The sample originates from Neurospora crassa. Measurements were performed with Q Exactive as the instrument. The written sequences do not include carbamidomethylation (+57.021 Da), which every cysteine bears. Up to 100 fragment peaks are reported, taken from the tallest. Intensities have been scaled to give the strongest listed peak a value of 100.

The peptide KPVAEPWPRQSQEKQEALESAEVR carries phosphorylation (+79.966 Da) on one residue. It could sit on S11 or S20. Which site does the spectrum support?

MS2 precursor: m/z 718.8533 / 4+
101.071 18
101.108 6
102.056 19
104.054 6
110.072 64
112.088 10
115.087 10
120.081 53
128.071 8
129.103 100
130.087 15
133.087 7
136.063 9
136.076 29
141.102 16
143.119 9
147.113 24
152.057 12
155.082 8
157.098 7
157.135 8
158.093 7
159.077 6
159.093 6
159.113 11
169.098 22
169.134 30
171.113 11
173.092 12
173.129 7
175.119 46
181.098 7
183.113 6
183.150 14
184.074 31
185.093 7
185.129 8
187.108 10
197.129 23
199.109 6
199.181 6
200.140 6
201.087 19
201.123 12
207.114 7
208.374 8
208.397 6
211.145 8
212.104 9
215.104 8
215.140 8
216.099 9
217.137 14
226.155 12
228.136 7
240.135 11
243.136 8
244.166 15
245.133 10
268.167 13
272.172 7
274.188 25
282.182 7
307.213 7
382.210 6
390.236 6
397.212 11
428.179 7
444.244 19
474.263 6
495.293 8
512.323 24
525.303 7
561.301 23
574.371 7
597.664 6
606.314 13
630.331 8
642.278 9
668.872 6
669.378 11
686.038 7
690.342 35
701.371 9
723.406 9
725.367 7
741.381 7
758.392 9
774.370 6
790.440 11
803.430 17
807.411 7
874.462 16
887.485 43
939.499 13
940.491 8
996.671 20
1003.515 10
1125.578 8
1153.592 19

Agreement with y5 at 561.301, y6 at 690.342 and y7 at 803.430 is found for S11 but not for S20. Site: S11. Peptide: KPVAEPWPRQS(+79.97)QEKQEALESAEVR.

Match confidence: 0.99
Fragment assignments:
y1 175.119
y2 274.188
y4 474.263
y5 561.301
y6 690.342
y7 803.430
y8 874.462
y9 1003.515
y11++ 630.331
b2 226.155
b5 525.303
y1-NH3 158.093
y19-H3PO4++ 1125.578
b3-H2O 307.213
b8-H2O 887.485
b8-H2O++ 444.244
b13-H3PO4++ 758.392
a1 101.108
internal-PVA 268.167
internal-PVAE 397.212
immonium Q 101.071
immonium E 102.056
immonium R-NH3 112.088
immonium W 159.093